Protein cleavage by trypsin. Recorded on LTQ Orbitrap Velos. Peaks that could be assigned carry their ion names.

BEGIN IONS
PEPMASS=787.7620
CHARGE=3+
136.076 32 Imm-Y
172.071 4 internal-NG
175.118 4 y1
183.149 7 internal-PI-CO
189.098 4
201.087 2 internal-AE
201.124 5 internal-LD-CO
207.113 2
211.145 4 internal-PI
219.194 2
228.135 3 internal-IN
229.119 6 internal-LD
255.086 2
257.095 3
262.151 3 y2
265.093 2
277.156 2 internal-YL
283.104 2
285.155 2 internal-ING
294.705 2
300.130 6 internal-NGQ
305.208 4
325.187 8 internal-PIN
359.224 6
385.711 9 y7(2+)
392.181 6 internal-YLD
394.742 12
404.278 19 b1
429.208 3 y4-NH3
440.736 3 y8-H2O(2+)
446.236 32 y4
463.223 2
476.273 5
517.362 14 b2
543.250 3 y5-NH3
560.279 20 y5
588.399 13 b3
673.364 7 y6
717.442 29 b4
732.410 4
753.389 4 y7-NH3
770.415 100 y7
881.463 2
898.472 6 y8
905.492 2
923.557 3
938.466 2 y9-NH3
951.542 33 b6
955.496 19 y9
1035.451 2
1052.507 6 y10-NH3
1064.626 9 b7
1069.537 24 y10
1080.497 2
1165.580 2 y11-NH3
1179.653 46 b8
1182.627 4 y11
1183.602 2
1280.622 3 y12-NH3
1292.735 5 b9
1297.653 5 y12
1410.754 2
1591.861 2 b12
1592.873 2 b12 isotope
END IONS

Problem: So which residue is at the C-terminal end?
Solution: R, that is, arginine.

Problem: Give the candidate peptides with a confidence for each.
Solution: [+304.2054]-VLAEAYLDINGQPINPSSR (99%)

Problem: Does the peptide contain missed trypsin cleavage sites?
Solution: There are none.

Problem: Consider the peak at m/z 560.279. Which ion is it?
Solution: The peak at m/z 560.279 comes from y5, that is, the last 5 residues (NPSSR), charge 1+.